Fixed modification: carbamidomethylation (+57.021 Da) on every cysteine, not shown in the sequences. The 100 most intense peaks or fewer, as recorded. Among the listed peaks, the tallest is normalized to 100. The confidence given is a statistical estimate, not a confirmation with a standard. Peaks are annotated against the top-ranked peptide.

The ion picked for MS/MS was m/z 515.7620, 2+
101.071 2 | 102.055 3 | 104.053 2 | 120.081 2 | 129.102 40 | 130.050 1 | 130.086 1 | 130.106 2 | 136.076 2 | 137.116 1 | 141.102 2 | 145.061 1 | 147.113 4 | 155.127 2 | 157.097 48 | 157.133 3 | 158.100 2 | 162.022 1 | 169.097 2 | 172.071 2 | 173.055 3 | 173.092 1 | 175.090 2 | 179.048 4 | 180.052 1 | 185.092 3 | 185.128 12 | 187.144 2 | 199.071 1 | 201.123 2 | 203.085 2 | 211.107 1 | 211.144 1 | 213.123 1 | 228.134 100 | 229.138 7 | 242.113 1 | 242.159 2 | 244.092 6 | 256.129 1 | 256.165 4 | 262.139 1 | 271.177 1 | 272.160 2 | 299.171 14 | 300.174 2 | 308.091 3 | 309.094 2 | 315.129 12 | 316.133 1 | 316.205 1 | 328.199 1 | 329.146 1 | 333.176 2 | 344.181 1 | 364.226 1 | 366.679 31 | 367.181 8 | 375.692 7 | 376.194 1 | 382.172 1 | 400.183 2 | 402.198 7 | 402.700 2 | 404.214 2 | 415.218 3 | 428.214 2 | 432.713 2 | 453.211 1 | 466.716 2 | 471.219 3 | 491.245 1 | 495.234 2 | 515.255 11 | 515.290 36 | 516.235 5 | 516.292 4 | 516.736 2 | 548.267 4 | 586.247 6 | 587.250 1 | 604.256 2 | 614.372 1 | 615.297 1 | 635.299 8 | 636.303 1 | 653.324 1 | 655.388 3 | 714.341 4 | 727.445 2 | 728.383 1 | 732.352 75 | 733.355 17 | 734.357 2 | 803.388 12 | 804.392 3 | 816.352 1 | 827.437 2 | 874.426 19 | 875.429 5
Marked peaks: y(1) +K = 147.113, y(2) +D = 262.139, y(3) +A = 333.176, y(4) +A = 404.214, y(5) +S = 491.245, y(6) +G = 548.267, y(7) +S = 635.299, y(8) +P = 732.352, y(8)^2+ = 366.679, y(9) +A = 803.388, y(9)^2+ = 402.198, y(10) +A = 874.426, b(1) +[Carbamyl]-I = 157.097, b(2) +A = 228.134, b(3) +A = 299.171, y(1)-NH3 = 130.086, y(8)-H2O = 714.341, a(1) = 129.102, a(3) = 271.177, int(AP-CO) = 141.102, int(SG) = 145.061, int(AP) = 169.097, int(PS) = 185.092, int(PSG) = 242.113, int(APS) = 256.129, int(PSGS) = 329.146, int(PSGSA) = 400.183, int(PSGSAA) = 471.219, a(1) M+1 = 130.106, b(1) M+1 = 158.100, b(2) M+1 = 229.138, b(3) M+1 = 300.174, y(8)^2+ M+1 = 367.181, y(9)^2+ M+1 = 402.700, y(7) M+1 = 636.303, y(8) M+1 = 733.355, y(8) M+2 = 734.357, y(9) M+1 = 804.392, y(10) M+1 = 875.429
Possible identities:
* [Carbamyl]-IAAPSGSAADK (prob. 0.99)
Mods: carbamylation on the N-terminus | Chemical formula: C42H71N13O17 | Theoretical neutral mass: 1029.5091 Da | Precursor mass error: +0.3 ppm | Intensity explained: 70% | Bonds covered: 10 of 10 | Protein: Bifunctional purine biosynthesis protein ATIC (ATIC, P31939) | Species: Homo sapiens | Observed mass: 1029.509 Da | Order taken from the database: none

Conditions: Biological source: Homo sapiens. Sample conditions: material: cells; strain: 143B.TK- and its rho0 derivative (mixed); method: SILAC labelling, Q Exactive; silac mix: rho0 cells versus parental 143B.TK- cells. The spectra were recorded with HCD fragmentation.